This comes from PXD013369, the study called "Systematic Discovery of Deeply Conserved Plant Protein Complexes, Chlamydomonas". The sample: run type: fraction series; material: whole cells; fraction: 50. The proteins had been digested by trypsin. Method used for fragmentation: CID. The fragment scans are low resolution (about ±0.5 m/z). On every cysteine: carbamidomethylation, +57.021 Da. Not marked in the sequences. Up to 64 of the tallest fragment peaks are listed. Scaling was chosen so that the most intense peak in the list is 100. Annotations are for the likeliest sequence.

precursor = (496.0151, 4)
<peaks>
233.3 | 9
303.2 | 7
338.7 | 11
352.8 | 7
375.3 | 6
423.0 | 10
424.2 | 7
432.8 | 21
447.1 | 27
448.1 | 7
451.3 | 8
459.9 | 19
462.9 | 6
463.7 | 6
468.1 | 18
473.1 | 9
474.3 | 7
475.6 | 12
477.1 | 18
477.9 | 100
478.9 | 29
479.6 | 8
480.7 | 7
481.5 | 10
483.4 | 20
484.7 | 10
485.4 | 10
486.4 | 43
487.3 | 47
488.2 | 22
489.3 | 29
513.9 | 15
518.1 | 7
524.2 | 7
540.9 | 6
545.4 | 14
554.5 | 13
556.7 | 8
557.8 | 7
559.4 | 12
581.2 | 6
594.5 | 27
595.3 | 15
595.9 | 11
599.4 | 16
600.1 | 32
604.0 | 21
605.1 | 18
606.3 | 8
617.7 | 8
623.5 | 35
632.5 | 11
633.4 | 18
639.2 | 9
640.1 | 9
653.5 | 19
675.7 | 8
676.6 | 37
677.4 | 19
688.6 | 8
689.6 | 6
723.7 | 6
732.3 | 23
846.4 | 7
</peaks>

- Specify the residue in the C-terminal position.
  That is arginine (R).

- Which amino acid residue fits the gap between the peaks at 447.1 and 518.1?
  Observed 71.0, residue mass 71.0, matched to alanine (A).

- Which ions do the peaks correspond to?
  447.1 y4, 518.1 y5, 338.7 y7 2+, 559.4 y12 2+, 639.2 y13 2+, 600.1 y17 3+, 623.5 y18 3+, 352.8 b6 2+, 432.8 b7 2+, 468.1 b8 2+, 604.0 b11 2+, 653.5 b12 2+, 688.6 b13 2+, 732.3 b14 2+, 448.1 y4 M+1

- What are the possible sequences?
  1. LAERPHCAATVVASASGKR (confidence 99%)